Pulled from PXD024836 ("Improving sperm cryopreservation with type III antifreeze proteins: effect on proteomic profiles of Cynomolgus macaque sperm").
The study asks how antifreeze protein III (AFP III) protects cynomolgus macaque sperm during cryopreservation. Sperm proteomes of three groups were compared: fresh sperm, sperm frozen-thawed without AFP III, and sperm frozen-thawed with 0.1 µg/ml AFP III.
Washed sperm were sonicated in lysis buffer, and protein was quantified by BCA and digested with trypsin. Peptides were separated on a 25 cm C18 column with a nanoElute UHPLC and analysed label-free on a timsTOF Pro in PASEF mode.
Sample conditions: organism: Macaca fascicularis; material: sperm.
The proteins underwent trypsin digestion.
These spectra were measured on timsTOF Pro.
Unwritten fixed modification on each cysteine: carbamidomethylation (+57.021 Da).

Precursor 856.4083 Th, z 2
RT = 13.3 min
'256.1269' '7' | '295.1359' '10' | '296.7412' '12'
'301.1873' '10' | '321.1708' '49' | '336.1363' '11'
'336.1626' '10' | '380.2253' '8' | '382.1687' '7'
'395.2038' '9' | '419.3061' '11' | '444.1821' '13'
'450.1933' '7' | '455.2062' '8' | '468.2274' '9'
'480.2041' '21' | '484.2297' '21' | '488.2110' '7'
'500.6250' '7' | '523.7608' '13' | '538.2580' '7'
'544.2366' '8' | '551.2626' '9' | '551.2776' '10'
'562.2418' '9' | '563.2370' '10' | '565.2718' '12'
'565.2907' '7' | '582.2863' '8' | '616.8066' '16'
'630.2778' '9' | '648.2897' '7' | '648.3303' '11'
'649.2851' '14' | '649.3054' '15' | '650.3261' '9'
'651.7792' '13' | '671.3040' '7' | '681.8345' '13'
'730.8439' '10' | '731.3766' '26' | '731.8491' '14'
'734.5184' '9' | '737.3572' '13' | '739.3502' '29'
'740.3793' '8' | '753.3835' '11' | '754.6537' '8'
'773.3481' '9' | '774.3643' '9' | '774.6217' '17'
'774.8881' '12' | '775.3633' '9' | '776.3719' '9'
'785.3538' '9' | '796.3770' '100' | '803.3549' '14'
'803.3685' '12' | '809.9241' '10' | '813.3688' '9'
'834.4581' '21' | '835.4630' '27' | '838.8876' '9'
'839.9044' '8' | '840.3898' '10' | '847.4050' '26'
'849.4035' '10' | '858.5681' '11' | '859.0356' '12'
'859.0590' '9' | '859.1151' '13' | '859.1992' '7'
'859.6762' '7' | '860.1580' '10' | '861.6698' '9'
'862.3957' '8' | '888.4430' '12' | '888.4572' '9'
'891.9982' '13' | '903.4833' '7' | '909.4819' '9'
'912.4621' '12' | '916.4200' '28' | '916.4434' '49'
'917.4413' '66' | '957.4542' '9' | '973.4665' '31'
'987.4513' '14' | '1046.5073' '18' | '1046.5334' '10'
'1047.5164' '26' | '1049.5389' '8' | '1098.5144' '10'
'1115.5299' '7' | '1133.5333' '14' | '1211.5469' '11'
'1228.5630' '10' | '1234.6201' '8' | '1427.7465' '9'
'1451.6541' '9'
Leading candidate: YSTQVSHIGPGTYSSK
Conf.: 99%
Lower-ranked matches: none
Formula: C75H114N20O26
Error: -11.2 ppm
Backbone bonds with an ion: 10 of 15
Order not fixed by the main ion series: T3-Q4, P10-T12, S14-K16
Annotated peaks:
m/z 796.3770: y8
m/z 321.1708: y3
m/z 916.4434: b8
m/z 973.4665: b9
m/z 739.3502: y7
m/z 731.3766: y14^2
m/z 847.4050: p-H2O^2
m/z 480.2041: b4
m/z 484.2297: y4
m/z 616.8066: y12^2
m/z 1133.5333: y11
m/z 649.2851: b6-NH3
m/z 523.7608: y10^2
m/z 774.8881: y15^2
m/z 803.3685: b7
m/z 1211.5469: b12-NH3
m/z 1228.5630: b12
m/z 1046.5334: y10
m/z 730.8439: b14-H2O^2
m/z 775.3633: a7
m/z 776.3719: a7 13C
m/z 785.3538: b7-H2O
m/z 774.3643: b15-H2O^2
m/z 562.2418: b5-NH3
m/z 395.2038: internal SHIG
m/z 909.4819: y9
m/z 256.1269: internal PGT
m/z 648.2897: b6-H2O
m/z 1115.5299: y11-H2O